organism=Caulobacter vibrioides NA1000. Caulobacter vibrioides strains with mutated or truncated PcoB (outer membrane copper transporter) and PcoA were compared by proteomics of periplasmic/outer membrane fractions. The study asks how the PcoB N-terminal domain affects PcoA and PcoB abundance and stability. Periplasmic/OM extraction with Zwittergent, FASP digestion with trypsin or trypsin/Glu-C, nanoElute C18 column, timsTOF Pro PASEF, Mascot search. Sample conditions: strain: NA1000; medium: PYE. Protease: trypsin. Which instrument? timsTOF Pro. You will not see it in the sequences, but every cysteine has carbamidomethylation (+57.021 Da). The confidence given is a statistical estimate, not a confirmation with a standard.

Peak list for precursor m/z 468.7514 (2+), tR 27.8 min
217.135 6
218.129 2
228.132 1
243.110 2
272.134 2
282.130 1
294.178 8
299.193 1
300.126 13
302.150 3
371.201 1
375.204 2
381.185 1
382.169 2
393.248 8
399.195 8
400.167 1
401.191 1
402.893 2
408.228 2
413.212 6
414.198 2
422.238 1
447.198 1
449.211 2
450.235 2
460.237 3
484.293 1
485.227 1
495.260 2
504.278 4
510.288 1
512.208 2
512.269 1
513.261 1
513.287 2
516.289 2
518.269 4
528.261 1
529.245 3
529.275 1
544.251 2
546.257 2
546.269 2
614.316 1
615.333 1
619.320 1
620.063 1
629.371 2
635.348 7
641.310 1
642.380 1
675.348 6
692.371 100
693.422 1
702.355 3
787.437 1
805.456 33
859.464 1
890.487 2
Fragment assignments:
  217.14 a2
  228.13 int. QV
  294.18 y2
  300.13 int. GNQ
  302.15 b3
  393.25 y3
  399.20 int. GNQV
  413.21 int. LGNQ
  460.24 parent-NH3^2
  504.28 y4-NH3
  544.25 b5
  635.35 y5
  675.35 y6-NH3
  692.37 y6
  805.46 y7
Sequence: MLGNQVFK, 99%
Modified residues: none
Elemental formula: C42H69N11O11S
Bonds covered: 5 of 7
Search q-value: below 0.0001
Source protein: Beta-ketoacyl-[acyl-carrier-protein] synthase III (fabH, Q9A8I4)
Organism: Caulobacter vibrioides
Measured neutral mass: 935.488 Da
Order taken from the database: N4-Q5, F7-K8